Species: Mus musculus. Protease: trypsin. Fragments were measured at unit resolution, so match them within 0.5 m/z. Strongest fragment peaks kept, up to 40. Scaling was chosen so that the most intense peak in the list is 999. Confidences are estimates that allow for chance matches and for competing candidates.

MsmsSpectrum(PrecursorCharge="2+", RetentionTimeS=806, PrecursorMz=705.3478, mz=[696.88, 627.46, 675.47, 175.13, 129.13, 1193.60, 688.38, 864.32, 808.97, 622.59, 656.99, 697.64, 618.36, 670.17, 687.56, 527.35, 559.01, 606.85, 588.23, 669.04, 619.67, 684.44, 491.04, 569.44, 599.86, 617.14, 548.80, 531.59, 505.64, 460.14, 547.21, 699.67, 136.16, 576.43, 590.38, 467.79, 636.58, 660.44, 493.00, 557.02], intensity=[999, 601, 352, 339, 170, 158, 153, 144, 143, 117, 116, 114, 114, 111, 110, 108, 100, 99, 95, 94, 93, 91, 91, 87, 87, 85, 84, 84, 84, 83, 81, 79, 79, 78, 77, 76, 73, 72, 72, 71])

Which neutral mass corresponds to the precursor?
First m/z − 1.00728, then × 2: 1408.681 Da.

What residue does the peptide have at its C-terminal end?
Arginine (R).

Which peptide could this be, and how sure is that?
AYRESQESQRR
Conf.: very strong
Runners-up: nothing close

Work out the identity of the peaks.
675.47 → y5
175.13 → y1
864.32 → b7
618.36 → b10++
670.17 → y10++
588.23 → y9++
136.16 → imm(Y)
590.38 → b5-NH3